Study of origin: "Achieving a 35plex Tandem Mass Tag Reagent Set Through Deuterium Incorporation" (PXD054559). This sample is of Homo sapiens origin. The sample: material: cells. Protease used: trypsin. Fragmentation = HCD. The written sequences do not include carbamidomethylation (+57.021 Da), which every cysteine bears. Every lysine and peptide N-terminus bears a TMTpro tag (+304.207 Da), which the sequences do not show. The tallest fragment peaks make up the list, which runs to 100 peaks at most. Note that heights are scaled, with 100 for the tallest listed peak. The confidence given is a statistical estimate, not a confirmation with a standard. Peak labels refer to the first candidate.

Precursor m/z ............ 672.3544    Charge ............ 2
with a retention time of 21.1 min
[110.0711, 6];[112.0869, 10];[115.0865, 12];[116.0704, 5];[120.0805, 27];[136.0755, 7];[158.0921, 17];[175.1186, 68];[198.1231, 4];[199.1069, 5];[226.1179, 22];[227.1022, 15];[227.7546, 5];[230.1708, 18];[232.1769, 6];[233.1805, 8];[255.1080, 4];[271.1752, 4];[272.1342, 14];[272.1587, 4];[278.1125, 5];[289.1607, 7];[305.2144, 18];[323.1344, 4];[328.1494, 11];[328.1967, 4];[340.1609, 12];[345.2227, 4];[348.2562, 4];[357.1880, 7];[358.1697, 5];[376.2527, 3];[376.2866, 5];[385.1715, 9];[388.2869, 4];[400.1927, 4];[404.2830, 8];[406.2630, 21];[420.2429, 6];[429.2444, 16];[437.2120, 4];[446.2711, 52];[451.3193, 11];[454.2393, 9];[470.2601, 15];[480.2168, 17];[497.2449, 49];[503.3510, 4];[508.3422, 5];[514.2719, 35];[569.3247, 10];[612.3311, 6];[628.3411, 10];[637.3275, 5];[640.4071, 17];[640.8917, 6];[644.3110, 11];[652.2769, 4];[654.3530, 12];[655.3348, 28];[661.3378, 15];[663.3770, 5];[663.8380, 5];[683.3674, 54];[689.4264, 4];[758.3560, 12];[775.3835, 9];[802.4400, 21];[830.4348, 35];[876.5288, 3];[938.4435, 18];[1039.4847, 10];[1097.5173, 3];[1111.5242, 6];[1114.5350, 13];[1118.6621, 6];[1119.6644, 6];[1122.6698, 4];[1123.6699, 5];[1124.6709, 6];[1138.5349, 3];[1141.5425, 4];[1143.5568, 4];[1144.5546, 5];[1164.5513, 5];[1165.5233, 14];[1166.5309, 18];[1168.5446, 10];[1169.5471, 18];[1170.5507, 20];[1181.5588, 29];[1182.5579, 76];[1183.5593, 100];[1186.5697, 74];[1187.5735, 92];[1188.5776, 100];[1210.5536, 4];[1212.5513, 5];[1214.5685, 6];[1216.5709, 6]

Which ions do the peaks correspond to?
112.0869 is imm R-NH3, 120.0805 is imm F, 136.0755 is imm Y, 158.0921 is y1-NH3, 175.1186 is y1, 272.1342 is y2-NH3, 289.1607 is y2, 305.2144 is whole tag, 340.1609 is internal PQN, 400.1927 is y3-NH3, 406.2630 is b1, 497.2449 is y4-NH3, 514.2719 is y4, 569.3247 is b2, 644.3110 is y5-NH3, 661.3378 is y5, 663.8380 is prec-NH3²⁺, 683.3674 is b3, 758.3560 is y6-NH3, 775.3835 is y6, 802.4400 is a4, 830.4348 is b4, 938.4435 is y7

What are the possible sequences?
TYNFPQNR, probability 0.99

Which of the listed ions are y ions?
y1, y2, y4, y5, y6 and y7.